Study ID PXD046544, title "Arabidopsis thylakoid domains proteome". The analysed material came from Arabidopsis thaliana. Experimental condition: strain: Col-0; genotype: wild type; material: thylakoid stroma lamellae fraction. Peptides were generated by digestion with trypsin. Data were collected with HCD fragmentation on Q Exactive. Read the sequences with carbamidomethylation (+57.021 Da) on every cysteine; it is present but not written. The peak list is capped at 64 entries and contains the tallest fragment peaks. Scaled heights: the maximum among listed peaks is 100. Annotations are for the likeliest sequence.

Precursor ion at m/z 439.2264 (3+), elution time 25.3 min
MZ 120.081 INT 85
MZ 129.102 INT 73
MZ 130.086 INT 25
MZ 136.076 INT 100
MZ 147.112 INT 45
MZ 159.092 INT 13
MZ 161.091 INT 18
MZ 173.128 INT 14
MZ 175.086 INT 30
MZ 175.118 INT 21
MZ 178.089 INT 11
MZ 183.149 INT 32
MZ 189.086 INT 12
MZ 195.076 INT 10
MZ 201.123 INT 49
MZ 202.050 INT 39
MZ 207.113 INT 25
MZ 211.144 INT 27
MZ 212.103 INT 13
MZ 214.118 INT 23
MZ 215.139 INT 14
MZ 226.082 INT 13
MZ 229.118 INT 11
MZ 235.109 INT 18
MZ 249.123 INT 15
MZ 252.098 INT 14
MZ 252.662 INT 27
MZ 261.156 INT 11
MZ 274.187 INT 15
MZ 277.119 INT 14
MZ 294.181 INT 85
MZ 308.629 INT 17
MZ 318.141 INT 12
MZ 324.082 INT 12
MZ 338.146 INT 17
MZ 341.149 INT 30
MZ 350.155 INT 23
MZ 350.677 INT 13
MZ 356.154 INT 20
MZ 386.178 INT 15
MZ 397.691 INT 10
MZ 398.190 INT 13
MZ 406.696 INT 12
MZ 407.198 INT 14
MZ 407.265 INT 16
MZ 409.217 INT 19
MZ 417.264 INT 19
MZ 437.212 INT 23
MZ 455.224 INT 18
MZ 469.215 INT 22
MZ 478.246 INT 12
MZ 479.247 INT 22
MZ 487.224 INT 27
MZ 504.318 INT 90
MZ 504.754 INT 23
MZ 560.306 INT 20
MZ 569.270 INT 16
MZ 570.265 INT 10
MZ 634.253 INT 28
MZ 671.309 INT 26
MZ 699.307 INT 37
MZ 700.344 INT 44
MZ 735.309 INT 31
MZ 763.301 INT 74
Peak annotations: y1 +K 147.112; y2 +F 294.181; y3 +I 407.265; y4 +P 504.318; y4(2+) 252.662; b2 +NP 212.103; b4 +GS 356.154; b5 +V 455.224; b6 +N 569.270; y1-H2O 129.102; y1-NH3 130.086; b2-NH3 195.076; b3-NH3 252.098; b4-H2O 338.146; b5-H2O 437.212; Imm-F 120.081
Candidates:
* NPGSVNQDPIFK (prob. 99%)
Modifications: none; Formula: C58H90N16O19; Theoretical neutral mass: 1314.6568 Da; Mass error: +0.4 ppm; Observed mass: 1314.657 Da; Order taken from the database: N1-P2, G3-S4, Q7-D8